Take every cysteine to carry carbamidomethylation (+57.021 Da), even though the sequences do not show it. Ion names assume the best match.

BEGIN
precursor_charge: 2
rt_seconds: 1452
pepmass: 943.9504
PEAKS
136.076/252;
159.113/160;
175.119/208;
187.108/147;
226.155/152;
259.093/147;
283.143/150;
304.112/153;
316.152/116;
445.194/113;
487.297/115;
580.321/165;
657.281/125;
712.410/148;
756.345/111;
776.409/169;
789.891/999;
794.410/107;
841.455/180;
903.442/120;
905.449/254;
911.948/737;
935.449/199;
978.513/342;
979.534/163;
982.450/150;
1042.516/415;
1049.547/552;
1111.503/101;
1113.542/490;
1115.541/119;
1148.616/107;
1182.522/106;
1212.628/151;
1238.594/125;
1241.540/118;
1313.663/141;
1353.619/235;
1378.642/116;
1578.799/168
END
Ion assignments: none
Best hit: unassigned

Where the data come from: Species: Pocillopora acuta. The sample: material: whole larvae (pool of 10); time: planula larva. The peptides come from proteins digested with trypsin. The measurements used Q Exactive HF as the mass spectrometer and HCD for fragmentation.